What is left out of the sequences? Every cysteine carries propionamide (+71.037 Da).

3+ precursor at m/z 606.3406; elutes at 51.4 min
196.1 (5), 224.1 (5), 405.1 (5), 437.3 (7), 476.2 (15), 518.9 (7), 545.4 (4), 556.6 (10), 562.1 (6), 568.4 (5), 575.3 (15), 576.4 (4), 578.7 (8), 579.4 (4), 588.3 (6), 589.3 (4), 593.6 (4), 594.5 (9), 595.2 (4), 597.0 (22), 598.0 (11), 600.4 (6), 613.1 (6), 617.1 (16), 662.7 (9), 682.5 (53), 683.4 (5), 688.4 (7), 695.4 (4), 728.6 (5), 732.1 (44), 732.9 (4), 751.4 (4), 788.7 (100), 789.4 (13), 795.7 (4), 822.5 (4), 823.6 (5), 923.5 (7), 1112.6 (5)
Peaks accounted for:
mz,ion
788.7,y13^2+
682.5,y11^2+
732.1,y12^2+
617.1,y10^2+
476.2,y4
575.3,y5
556.6,b9-H2O^2+
662.7,b11-H2O^2+ or b11-NH3^2+
437.3,b4-NH3
688.4,y6
600.4,parent-H2O^3+
1112.6,b9-NH3
224.1,b2-H2O
405.1,y3
568.4,b5-NH3
576.4,y5 iso1
Suggested sequence: QLLVMRPYQIVATER
Estimated confidence: secure, 99%
Modified residues: none | Elemental formula: C81H137N23O22S | Theoretical neutral mass: 1816.0029 Da | Error: -1.6 ppm | Matched intensity: 66% | Bond coverage: 8 of 14 | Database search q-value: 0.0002

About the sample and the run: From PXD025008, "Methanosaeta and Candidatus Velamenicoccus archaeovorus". Recorded for this sample: run type: fraction series; organism: Methanosaeta and Candidatus Velamenicoccus archaeovorus (enrichment culture); material: cells; medium: methanogenic medium with limonene as carbon source; extract: 10 000 S pellet (10kS cells); fraction: gel slice 02. Digestion protease: trypsin. Which instrument and fragmentation? LTQ Orbitrap Velos and CID. Expect fragment mass errors of up to 0.5 m/z.